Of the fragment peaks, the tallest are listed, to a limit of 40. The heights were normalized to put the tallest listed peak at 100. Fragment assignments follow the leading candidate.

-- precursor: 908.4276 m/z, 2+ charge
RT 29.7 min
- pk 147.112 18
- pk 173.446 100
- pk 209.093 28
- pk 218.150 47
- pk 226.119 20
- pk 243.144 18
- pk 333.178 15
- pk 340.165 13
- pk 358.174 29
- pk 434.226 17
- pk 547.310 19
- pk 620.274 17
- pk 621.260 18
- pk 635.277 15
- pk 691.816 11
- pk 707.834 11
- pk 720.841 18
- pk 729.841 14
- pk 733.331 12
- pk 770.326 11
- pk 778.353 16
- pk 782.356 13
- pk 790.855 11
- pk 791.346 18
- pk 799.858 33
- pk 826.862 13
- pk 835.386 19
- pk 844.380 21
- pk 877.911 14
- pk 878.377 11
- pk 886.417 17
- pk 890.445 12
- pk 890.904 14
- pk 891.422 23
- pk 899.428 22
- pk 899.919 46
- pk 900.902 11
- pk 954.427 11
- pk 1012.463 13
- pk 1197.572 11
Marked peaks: y1 147.112 | y2 218.150 | b2-NH3 226.119 | b2 243.144 | y3 333.178 | b3-H2O 340.165 | b3 358.174 | y4 434.226 | y5 547.310 | b5 620.274 | b11 2+ 635.277 | b12 2+ 691.816 | y13-H2O 2+ 720.841 | y13 2+ 729.841 | b13-H2O 2+ 733.331 | y14-H2O 2+ 778.353 | b14-H2O 2+ 790.855 | b14-NH3 2+ 791.346 | b14 2+ 799.858 | b15-NH3 2+ 826.862 | b15 2+ 835.386 | prec-H2O 2+ 899.428 | prec-NH3 2+ 899.919
Assignment: NKDFDVVAINDLTDAK plus a calcium ion in place of two protons (+37.947 Da), site not determined - 0.90
Protein: Glyceraldehyde-3-phosphate dehydrogenase (gap, D5RAR0); Location: 24-39; Taxon: Fusobacterium nucleatum; Observed mass: 1814.841 Da

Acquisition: The biological source of the sample is Fusobacterium nucleatum subsp. nucleatum ATCC 23726. Sample details: strain: ATCC 23726. The protease used was trypsin. The mass spectrometer used was Orbitrap Fusion, with HCD as the fragmentation method.